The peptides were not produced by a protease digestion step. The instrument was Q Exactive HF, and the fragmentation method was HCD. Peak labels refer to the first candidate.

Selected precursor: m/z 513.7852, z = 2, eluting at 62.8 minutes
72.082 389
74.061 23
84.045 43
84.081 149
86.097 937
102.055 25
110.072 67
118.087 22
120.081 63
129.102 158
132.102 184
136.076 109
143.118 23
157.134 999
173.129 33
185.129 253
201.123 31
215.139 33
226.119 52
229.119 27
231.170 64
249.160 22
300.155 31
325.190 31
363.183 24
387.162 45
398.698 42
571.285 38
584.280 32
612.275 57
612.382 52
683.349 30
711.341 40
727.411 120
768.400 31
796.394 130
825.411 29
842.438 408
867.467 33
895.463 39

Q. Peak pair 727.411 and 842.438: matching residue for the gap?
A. The gap amounts to 115.027; the matching residue is aspartate (D) at residue mass 115.027.

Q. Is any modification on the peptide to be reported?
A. None to report.

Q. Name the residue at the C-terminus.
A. Leucine or isoleucine, i.e. L/I.

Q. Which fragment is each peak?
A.
y1 +L: 132.102
y2 +V: 231.170
y5 +RPQ: 612.382
y6 +D: 727.411
y7 +D: 842.438
b2 +AL: 185.129
b3 +D: 300.155
b5 +DR: 571.285
b7 +PQ: 796.394
b7++: 398.698
b8 +V: 895.463
y7-NH3: 825.411
a2: 157.134
a7: 768.400
a8: 867.467
LD-CO internal: 201.123
PQ internal: 226.119
LD internal: 229.119
PQV internal: 325.190
DDR internal: 387.162
imm(V): 72.082
imm(Q-NH3): 84.045
imm(L/I): 86.097

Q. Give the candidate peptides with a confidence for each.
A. ALDDRPQVL (0.99)